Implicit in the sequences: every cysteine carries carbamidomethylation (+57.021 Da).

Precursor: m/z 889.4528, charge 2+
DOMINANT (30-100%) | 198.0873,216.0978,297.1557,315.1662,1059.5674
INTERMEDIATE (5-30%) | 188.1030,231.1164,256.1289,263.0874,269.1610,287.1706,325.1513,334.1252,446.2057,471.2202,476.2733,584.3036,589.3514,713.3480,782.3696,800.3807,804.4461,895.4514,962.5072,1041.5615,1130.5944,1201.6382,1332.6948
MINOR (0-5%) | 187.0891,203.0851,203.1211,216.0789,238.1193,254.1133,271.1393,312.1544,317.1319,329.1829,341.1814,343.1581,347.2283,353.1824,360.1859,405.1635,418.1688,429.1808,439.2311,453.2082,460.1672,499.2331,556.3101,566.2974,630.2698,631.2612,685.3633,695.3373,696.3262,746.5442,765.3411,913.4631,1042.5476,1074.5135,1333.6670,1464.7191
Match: NTVMMAAPGTSQLESLK
Assignment confidence: 90%
Could also be: -
Elemental formula: C74H128N20O26S2; Monoisotopic mass: 1776.8750 Da; Precursor mass error: +9.0 ppm; Share of listed intensity explained: 77%; Cleavages seen: 11 of 16; Stretches of unproven order: N1-T2, G9-T10, S11-Q12, S15-K17
Identified fragments: 188.1030 a2, 198.0873 b2-H2O, 203.0851 internal MA, 203.1211 internal VM-CO, 216.0978 b2, 231.1164 internal VM, 238.1193 internal PGT-H2O, 256.1289 internal PGT, 263.0874 internal MM, 287.1706 a3, 297.1557 b3-H2O, 315.1662 b3, 329.1829 internal SQL, 334.1252 internal MMA, 343.1581 internal PGTS, 347.2283 y3, 405.1635 internal MMAA, 429.1808 b4-NH3, 446.2057 b4, 471.2202 internal PGTSQ, 476.2733 y4, 584.3036 internal PGTSQL, 589.3514 y5, 630.2698 b6-H2O, 631.2612 b6-NH3, 804.4461 y7, 962.5072 y9, 1041.5615 y10-H2O, 1042.5476 y10-NH3, 1059.5674 y10, 1130.5944 y11, 1201.6382 y12, 1332.6948 y13

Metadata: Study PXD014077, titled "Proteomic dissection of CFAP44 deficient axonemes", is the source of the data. Species of origin: Leishmania mexicana MHOM/GT/2001/U1103. Sample details: strain: MHOM/GT/2001/U1103 Cas9 T7; material: flagellar skeletons (axonemes) of promastigotes; genotype: parental (Cas9 T7); extract: detergent- and salt-insoluble flagellar skeleton fraction. Proteins were subjected to digestion with trypsin. Instrument: Q Exactive; fragmentation: HCD.